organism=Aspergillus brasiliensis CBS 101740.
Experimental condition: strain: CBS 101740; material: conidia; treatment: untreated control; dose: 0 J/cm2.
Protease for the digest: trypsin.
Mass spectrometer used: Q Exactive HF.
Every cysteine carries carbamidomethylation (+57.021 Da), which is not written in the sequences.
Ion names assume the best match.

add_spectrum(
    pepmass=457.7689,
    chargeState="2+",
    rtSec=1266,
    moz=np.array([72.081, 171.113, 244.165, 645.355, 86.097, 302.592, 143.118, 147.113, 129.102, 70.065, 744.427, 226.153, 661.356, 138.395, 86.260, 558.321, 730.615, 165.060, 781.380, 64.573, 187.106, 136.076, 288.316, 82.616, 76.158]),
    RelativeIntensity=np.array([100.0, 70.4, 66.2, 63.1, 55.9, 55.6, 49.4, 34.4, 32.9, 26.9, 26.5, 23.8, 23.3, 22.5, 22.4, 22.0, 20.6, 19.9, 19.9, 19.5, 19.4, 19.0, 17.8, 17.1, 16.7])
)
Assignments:
ion	m/z
immonium P	70.065
immonium V	72.081
immonium L/I	86.097
y1-18	129.102
a2	143.118
y1	147.113
b2	171.113
VS internal	187.106
y2-18	226.153
y2	244.165
y6	558.321
y7	645.355
y8	744.427
Proposed sequence: VAVSGGSLPK
Reliability: almost certain, 99%
Chemical formula: C40H71N11O13
Calculated monoisotopic mass: 913.5233 Da
Backbone bonds with an ion: 5 of 9
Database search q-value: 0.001
Protein's organism: Aspergillus brasiliensis
Observed mass: 913.523 Da